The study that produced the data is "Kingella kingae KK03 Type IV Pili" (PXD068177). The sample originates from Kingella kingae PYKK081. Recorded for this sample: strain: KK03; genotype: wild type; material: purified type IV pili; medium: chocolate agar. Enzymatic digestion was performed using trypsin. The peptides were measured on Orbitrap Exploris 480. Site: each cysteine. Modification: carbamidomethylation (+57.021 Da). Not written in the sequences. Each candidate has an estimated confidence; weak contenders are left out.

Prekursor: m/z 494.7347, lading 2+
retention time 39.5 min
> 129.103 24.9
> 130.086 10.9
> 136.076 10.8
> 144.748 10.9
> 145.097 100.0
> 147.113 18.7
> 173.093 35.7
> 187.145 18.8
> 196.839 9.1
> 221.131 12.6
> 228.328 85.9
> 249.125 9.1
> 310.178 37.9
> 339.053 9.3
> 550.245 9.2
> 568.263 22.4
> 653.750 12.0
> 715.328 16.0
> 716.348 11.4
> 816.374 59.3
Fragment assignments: 147.113 y_1, 310.178 y_2, 568.263 y_4, 715.328 y_5, 816.374 y_6, 173.093 b_2, 550.245 b_5, 129.103 y_1-H2O, 130.086 y_1-NH3, 145.097 a_2, 221.131 int. TF-CO, 249.125 int. TF, 136.076 Y immonium
First choice: TATFEEYK, confident
Modified residues: none; Theoretical neutral mass: 987.4549 Da; Matched intensity: 70%; Bond coverage: 6 of 7